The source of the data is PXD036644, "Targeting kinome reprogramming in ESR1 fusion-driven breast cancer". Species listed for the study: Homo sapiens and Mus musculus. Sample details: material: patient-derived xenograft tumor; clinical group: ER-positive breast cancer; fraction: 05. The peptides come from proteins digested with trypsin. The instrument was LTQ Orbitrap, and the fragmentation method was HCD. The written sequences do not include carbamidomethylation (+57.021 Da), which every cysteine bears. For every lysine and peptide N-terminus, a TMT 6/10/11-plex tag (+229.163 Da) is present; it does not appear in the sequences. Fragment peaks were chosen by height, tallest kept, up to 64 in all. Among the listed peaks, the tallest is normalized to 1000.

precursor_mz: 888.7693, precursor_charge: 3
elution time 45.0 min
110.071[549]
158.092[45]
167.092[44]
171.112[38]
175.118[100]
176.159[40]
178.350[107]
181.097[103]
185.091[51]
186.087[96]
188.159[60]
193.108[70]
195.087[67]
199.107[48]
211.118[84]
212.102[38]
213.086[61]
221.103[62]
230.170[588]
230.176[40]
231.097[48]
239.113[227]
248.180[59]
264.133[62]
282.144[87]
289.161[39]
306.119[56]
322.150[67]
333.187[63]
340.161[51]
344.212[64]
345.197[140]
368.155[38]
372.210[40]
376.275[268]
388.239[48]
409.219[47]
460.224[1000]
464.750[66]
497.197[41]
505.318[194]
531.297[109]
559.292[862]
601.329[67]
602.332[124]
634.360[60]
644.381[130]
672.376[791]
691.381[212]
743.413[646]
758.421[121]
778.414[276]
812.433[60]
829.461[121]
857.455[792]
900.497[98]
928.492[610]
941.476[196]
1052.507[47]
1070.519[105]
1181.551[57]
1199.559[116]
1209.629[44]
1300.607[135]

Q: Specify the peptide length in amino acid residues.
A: It contains 20 residues.

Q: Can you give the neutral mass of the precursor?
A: Multiplying (m/z − 1.00728) by 3 gives a neutral mass of 2663.286 Da.

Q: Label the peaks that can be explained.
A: 376.275 -> y(1); 505.318 -> y(2); 634.360 -> y(3); 691.381 -> y(4); 778.414 -> y(5); 941.476 -> y(6); 1070.519 -> y(7); 1199.559 -> y(8); 1300.607 -> y(9); 345.197 -> b(1); 460.224 -> b(2); 559.292 -> b(3); 672.376 -> b(4); 743.413 -> b(5); 857.455 -> b(6); 928.492 -> b(7); 1052.507 -> y(7)-H2O; 1181.551 -> y(8)-H2O; 1209.629 -> b(10)-H2O; 531.297 -> a(3); 644.381 -> a(4); 829.461 -> a(6); 900.497 -> a(7); 158.092 -> int(AN-CO); 171.112 -> int(PT-CO); 181.097 -> int(PT-H2O); 186.087 -> int(AN); 199.107 -> int(PT); 211.118 -> int(TH-CO); 213.086 -> int(TE-H2O); 221.103 -> int(TH-H2O); 231.097 -> int(TE); 239.113 -> int(TH); 322.150 -> int(TTH-H2O); 340.161 -> int(TTH); 368.155 -> int(HTE); 497.197 -> int(HTEE); 110.071 -> immonium H; 230.170 -> tag ion

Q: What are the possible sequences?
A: DDVIANAPTTHTEEYSGEEK
Match probability: 99%

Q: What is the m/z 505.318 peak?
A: m/z 505.318, ion y(2), the last 2 residues (EK), charge 1+.

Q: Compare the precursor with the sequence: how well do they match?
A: Against the calculated m/z of 888.7729, the error is -4.0 ppm.

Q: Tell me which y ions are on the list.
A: y1, y2, y3, y4, y5, y6, y7, y8 and y9.